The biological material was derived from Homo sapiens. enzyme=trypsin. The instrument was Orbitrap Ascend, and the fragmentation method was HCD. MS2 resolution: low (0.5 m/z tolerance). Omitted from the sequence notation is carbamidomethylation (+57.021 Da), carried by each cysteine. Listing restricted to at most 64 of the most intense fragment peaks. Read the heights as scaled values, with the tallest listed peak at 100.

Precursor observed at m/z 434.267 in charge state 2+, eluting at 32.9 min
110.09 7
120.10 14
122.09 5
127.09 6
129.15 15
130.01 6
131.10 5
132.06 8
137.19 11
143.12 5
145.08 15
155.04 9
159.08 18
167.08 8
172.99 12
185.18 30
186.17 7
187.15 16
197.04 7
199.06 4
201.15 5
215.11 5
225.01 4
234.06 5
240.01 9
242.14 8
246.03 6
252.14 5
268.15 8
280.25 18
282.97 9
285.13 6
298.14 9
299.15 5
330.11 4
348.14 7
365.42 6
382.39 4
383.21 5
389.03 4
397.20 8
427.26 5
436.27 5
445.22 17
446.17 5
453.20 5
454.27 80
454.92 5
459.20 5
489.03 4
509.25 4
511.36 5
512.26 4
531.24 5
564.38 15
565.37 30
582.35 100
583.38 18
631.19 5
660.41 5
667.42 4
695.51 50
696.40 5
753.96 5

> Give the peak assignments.
y1: 185.18
y2: 298.14
y4: 454.27
y5: 582.35
y6: 695.51
b2: 172.99
y1-18: 167.08
y2-18: 280.25
y4-18: 436.27
b2-18: 155.04
b3-18: 268.15
b5-18: 453.20
a2: 145.08
y5 isotope: 583.38
y6 isotope: 696.40

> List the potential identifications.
{"ATIQGVLR[+10.0083]": "secure, 99%"}

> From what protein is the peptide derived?
AP-2 complex subunit alpha-1 (AP2A1, O95782), residues 557 to 564.

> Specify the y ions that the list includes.
y1, y2, y4, y5 and y6.

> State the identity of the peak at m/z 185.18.
For m/z 185.18, the assignment is y1: the last residue (R), charge 1+.